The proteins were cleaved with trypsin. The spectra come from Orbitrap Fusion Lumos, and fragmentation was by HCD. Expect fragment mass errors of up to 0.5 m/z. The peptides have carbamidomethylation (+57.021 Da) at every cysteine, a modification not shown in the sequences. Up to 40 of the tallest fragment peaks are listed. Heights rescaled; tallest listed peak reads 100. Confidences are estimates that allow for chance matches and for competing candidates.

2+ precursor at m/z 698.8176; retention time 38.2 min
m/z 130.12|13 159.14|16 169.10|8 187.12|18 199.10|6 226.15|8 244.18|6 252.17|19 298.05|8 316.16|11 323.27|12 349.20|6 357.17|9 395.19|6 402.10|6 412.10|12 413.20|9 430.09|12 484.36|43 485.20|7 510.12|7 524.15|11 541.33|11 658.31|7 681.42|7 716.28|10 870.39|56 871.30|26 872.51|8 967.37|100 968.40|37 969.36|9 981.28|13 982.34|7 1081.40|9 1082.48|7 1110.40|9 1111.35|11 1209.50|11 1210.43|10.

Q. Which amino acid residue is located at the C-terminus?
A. K, lysine.

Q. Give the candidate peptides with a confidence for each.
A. EGENPPDGFMAPK[Label:13C(6)15N(2)] - 0.99

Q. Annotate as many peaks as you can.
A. 967.37 = y9, 870.39 = y8, 484.36 = y9(2+), 968.40 = y9 M+1, 871.30 = y8 M+1, 252.17 = y2, 187.12 = b2, 159.14 = a2, 323.27 = y3, 412.10 = b4-H2O, 430.09 = b4, 541.33 = y10(2+), 316.16 = b3, 1081.40 = y10, 298.05 = b3-H2O, 169.10 = b2-H2O, 510.12 = b5-NH3, 658.31 = y6, 1082.48 = y10 M+1, 402.10 = a4

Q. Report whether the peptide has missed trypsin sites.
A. No missed sites.

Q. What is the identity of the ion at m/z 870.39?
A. The peak at m/z 870.39 is the ion y8, which here means the last 8 residues (PDGFMAPK), charge 1+.

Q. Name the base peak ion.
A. m/z 967.37: y9, the last 9 residues (PPDGFMAPK), charge 1+.

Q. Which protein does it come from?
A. 3'-phosphoadenosine 5'-phosphosulfate synthase 2 (PAPSS2, A0A4X1V5P4), residues 592 to 604 (other genes whose proteins hold it: 1).